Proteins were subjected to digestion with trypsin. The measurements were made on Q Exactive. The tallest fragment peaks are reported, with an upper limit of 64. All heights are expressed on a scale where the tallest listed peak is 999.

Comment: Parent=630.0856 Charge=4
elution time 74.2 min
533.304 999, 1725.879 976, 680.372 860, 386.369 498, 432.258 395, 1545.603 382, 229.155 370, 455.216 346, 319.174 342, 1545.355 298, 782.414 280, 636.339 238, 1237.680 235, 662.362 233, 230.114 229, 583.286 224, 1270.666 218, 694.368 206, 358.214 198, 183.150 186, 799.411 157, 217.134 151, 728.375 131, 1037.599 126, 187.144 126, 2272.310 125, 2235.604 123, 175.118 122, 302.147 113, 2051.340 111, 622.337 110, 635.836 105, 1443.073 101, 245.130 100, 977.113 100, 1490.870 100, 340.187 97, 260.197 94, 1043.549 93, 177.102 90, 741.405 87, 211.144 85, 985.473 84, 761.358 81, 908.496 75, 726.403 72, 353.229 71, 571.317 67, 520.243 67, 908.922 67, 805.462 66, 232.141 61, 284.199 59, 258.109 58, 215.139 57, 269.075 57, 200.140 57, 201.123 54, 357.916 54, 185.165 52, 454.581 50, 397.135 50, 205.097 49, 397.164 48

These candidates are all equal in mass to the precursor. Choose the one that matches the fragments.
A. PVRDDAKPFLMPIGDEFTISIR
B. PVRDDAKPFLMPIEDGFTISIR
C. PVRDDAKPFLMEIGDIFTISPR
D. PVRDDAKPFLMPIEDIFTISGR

D, namely PVRDDAKPFLMPIEDIFTISGR.

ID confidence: high
Marked peaks: y1 175.118; y2 232.141; y3-NH3 302.147; y3 319.174; internal PIE 340.187; b3 353.229; internal PFL 358.214; y4 432.258; internal PIED 455.216; y5 533.304; b5 583.286; b11²⁺ 635.836; y6-H2O 662.362; y6 680.372; b7 782.414; y8 908.496; b18²⁺ 1043.549; b11 1270.666